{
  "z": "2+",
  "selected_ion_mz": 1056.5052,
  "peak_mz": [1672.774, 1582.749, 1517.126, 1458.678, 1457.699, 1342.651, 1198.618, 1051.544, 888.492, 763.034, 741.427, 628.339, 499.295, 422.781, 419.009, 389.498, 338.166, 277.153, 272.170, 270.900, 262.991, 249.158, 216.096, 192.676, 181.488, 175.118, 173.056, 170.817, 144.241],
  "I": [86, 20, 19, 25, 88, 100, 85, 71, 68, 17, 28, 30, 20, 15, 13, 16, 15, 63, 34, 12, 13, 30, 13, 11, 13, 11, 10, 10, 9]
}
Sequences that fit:
#1 YLYSQDGSFYFLELNPR (99%)
Modified residues: none | Elemental formula: C100H138N22O29 | Precursor mass error: -2.0 ppm | Intensity explained: 67% | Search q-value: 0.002 | Source protein: Acetyl-CoA carboxylase 1 (ACACA, Q13085) | Location: 425-441 | Order taken from the database: Y1-L2, S4-Q5, D6-S8, L14-N15
Fragment assignments:
- y1, 175.12
- y2, 272.17
- y4, 499.30
- y5, 628.34
- y6, 741.43
- y7, 888.49
- y8, 1051.54
- y9, 1198.62
- y12, 1457.70
- y14, 1672.77
- b2, 277.15
- a2, 249.16
- int. DG, 173.06
- int. SQ, 216.10

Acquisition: Organism of origin: Homo sapiens. enzyme=trypsin. Instrument used: Q Exactive. Charge deconvolution was applied to those fragments whose charge was readable.